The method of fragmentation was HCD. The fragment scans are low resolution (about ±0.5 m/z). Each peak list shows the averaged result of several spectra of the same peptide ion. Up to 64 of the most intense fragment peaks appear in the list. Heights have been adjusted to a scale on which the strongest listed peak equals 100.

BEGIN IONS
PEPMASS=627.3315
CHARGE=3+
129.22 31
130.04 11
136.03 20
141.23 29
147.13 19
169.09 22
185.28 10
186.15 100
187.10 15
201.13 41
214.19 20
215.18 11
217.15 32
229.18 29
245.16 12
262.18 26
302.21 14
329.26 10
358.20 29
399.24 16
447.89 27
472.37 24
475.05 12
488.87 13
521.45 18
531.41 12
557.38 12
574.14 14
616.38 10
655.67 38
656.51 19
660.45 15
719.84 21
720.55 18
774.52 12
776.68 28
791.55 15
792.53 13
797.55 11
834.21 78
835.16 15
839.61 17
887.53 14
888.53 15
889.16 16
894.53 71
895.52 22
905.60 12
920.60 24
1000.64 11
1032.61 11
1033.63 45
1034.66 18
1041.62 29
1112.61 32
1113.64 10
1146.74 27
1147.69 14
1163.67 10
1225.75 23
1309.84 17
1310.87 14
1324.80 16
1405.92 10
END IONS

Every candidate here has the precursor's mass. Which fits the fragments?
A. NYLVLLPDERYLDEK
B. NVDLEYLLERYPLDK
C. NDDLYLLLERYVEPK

Best fit: B

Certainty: very high, 99%
Peak labels:
y1-H2O: 129.22
Y immonium: 136.03
y1: 147.13
a2: 186.15
b2: 214.19
y2-NH3: 245.16
y2: 262.18
b3: 329.26
y4: 472.37
y9++: 574.14
y10++: 655.67
y11++: 719.84
y6-NH3: 774.52
y12++: 776.68
y6: 791.55
y13++: 834.21
y7: 920.60
y8: 1033.63
y8 iso1: 1034.66
y9: 1146.74
y9 iso1: 1147.69
y10: 1309.84
y10 iso1: 1310.87